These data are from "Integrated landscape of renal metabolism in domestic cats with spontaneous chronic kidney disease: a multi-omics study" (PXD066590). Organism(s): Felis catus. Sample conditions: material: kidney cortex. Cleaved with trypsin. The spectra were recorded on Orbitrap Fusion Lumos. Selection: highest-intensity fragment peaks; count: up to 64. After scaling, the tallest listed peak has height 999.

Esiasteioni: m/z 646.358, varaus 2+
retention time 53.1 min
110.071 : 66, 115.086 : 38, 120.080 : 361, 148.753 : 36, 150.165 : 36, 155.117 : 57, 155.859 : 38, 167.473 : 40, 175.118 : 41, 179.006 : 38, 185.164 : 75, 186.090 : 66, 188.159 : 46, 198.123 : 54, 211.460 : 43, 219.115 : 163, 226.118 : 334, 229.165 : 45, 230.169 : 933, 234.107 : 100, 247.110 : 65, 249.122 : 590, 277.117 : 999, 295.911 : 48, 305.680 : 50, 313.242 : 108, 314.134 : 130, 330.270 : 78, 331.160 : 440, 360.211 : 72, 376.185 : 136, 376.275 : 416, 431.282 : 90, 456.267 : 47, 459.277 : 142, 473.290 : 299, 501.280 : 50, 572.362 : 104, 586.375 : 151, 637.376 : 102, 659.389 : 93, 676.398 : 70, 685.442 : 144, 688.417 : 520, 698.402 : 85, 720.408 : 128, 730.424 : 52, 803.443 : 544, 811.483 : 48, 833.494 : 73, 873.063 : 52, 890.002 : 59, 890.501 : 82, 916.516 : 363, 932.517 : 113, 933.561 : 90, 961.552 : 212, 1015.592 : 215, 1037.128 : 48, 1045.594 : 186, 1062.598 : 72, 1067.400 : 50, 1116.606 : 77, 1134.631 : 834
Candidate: FEVIDK[TMT6plex]PQS (prob. 99%)
PTMs: a TMT 6/10/11-plex tag on K6 | Calculated mass: 1290.7023 Da | Matched intensity: 58% | Backbone bonds with an ion: 6 of 8 | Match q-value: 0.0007 | Protein: ATP synthase peripheral stalk subunit F6, mitochondrial (ATP5PF, A0ABI7YEX0) | Protein's organism: Felis catus
Assignments:
  120.080 F immonium
  198.123 PQ-CO internal
  226.118 PQ internal
  230.169 intact tag
  234.107 y2+
  249.122 a2+
  277.117 b2+
  314.134 y3-NH3+
  331.160 y3+
  376.185 b3+
  473.290 DK[TMT6plex] internal
  586.375 IDK[TMT6plex] internal
  685.442 VIDK[TMT6plex] internal
  688.417 y4+
  698.402 DK[TMT6plex]PQ internal
  803.443 y5+
  933.561 a6+
  961.552 b6+
  1015.592 y7+